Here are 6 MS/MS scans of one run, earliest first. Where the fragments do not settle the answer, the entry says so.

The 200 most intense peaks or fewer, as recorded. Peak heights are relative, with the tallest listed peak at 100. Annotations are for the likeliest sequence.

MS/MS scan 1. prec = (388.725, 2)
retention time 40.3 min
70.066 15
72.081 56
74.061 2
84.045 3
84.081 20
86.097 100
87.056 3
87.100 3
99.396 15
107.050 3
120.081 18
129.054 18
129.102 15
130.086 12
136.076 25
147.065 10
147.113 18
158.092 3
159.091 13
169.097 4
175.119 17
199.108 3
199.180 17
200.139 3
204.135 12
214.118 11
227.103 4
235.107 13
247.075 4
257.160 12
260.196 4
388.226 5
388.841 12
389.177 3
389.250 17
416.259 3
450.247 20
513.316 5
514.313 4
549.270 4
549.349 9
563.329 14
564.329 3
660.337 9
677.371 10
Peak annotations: 175.119 is y1 +R; 450.247 is y4 +GAF; 563.329 is y5 +L; 677.371 is y6 +N; 214.118 is b2 +VN; 158.092 is y1-17; 72.081 is Imm-V; 86.097 is Imm-L/I; 87.056 is Imm-N; 120.081 is Imm-F; 87.100 is Imm-L/I M+1; 564.329 is y5 M+1
Interpretation: VNLGAFR (prob. 0.80)

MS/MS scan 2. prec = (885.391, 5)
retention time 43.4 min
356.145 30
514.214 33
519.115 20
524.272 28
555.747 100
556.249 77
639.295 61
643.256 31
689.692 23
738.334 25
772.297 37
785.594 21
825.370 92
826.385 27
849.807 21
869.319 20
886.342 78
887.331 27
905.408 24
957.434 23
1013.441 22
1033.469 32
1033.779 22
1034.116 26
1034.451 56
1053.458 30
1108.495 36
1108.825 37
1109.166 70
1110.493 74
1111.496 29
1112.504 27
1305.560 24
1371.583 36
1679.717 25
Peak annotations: 524.272 is y4; 639.295 is y5 +D; 825.370 is y6 +W; 1013.441 is y8 +GM; 1110.493 is y9 +P; 555.747 is y9^2+; 1679.717 is y14; 1108.495 is y28^3+; 356.145 is internal PEE; 514.214 is internal PAETD; 643.256 is internal PAETDE; 556.249 is y9^2+ M+1; 1108.825 is y28^3+ M+1; 1109.166 is y28^3+ M+2; 1111.496 is y9 M+1; 1112.504 is y9 M+2
Interpretation: DVPAETDEENPEEVESDKEEESKKPEVDEPGMWDETFK (prob. 0.60)

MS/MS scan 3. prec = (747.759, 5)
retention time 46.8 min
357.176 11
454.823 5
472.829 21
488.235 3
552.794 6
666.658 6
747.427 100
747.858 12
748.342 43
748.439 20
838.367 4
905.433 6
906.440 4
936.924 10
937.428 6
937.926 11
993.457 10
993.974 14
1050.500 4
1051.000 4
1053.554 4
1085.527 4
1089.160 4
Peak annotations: no assignments
Interpretation: none found

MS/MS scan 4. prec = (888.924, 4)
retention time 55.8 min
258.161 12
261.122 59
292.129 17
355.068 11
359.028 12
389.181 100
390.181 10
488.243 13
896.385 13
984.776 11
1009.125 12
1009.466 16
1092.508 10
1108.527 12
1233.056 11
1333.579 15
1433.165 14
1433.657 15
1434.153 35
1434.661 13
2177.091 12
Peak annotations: no assignments
Interpretation: unidentified

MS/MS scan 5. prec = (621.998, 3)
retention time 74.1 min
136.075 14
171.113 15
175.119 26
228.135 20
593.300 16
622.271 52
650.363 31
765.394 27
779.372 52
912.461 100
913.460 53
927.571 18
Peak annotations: 175.119 is y1 +R; 650.363 is y5; 765.394 is y6 +D; 912.461 is y7 +F; 171.113 is b2 +VA; 228.135 is internal LN; 913.460 is y7 M+1
Interpretation: VALNIMNPVFDQLSFR (prob. 0.90)
PTMs: none | Share of listed intensity explained: 64% | Cleavages seen: 5 of 15

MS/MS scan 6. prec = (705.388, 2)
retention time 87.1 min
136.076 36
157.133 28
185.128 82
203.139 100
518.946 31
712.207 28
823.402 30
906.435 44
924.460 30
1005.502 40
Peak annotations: 203.139 is y2 +LA; 823.402 is b7; 924.460 is b8 +T; 185.128 is y2-18; 906.435 is b8-18; 1005.502 is b9-18; 136.076 is Imm-Y
Interpretation: YFAQEALTVLALA (prob. 0.90)
PTMs: none | Share of listed intensity explained: 81% | Cleavages seen: 3 of 12

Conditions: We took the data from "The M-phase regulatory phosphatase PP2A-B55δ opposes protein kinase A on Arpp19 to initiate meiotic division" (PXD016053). The origin of the sample is Xenopus laevis. Digestion enzyme: trypsin. Instrument of acquisition: Q Exactive Plus.